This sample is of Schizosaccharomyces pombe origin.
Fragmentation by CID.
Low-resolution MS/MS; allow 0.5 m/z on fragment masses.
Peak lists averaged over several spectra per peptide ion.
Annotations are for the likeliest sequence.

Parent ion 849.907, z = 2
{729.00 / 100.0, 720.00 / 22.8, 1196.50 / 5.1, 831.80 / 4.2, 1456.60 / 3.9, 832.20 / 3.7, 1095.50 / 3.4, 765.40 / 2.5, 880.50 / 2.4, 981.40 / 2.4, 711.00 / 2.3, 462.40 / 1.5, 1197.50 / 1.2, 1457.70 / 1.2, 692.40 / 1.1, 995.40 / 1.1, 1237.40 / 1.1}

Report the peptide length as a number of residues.
A total of 15 residues.

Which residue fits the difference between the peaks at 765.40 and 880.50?
The peaks are 115.10 apart, matching aspartate (D) with residue mass 115.03.

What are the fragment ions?
729.00 → y13 2+
720.00 → y13-H2O 2+
1196.50 → y11
1456.60 → y13
1095.50 → y10
765.40 → y7
880.50 → y8
981.40 → y9
462.40 → y4
1197.50 → y11 isotope
1457.70 → y13 isotope
1237.40 → b11

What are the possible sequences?
LEPYTNTDSTDLTTK
Conf.: confident, 99%

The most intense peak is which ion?
At m/z 729.00 the ion is y13 2+, which denotes the last 13 residues (PYTNTDSTDLTTK), charge 2+.